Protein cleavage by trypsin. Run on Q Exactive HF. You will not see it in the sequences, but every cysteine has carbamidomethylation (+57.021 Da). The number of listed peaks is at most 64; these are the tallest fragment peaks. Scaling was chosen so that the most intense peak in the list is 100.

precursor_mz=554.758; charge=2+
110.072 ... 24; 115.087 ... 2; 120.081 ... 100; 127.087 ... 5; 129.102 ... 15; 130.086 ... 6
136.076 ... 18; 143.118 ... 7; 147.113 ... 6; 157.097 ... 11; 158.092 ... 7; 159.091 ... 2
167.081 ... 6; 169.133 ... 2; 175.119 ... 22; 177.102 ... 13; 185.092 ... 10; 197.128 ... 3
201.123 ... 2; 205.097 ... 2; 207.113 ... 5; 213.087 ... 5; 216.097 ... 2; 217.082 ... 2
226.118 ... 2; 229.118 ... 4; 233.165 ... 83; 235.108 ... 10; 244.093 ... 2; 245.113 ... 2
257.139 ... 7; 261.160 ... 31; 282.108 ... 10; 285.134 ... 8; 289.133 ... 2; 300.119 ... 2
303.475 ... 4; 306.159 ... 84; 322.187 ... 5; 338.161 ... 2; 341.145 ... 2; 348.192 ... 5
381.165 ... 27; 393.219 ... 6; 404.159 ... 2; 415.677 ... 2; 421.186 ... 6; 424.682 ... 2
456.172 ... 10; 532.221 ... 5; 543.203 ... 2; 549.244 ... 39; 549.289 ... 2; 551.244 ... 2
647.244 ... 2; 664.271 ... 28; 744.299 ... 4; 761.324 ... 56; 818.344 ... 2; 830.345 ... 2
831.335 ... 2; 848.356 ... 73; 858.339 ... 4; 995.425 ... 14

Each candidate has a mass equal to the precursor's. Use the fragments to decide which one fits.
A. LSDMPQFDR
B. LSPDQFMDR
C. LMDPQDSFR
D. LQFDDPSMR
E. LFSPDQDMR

E (LFSPDQDMR).

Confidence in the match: confident
Assignments:
- 175.119: y1
- 306.159: y2
- 421.186: y3
- 549.244: y4
- 664.271: y5
- 761.324: y6
- 381.165: y6++
- 848.356: y7
- 424.682: y7++
- 995.425: y8
- 261.160: b2
- 348.192: b3
- 158.092: y1-NH3
- 289.133: y2-NH3
- 404.159: y3-NH3
- 532.221: y4-NH3
- 647.244: y5-NH3
- 744.299: y6-NH3
- 830.345: y7-H2O
- 831.335: y7-NH3
- 415.677: y7-H2O++
- 233.165: a2
- 157.097: int. SP-CO
- 167.081: int. SP-H2O
- 185.092: int. SP
- 207.113: int. FS-CO
- 213.087: int. PD
- 216.097: int. DQ-CO
- 235.108: int. FS
- 244.093: int. DQ
- 282.108: int. SPD-H2O
- 300.119: int. SPD
- 341.145: int. PDQ
- 456.172: int. PDQD
- 120.081: F immonium